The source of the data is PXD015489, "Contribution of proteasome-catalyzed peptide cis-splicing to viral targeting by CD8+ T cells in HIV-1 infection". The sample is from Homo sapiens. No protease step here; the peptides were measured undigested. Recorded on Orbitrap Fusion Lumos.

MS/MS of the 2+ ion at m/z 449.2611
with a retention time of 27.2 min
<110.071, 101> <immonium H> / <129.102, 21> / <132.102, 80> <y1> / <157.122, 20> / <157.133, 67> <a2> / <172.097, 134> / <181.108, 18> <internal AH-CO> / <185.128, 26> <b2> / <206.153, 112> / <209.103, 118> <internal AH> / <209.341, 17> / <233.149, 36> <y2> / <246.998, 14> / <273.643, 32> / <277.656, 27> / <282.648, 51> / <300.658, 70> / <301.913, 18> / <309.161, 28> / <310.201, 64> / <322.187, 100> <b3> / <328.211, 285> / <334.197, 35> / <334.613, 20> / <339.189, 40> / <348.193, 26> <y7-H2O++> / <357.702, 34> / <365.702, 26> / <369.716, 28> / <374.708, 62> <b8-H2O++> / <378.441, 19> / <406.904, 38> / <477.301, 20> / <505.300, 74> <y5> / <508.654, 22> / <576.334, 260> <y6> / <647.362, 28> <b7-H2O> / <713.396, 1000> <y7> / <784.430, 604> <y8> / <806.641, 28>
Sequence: IAHAKGSTL
Match probability: 99%
Error: -0.4 ppm; Matched intensity: 68%; Cleavages seen: 6 of 8; Protein match: Sodium/myo-inositol cotransporter (SLC5A3, P53794); Location: 292-300; Observed mass: 896.508 Da; Order not fixed by the main ion series: K5-S7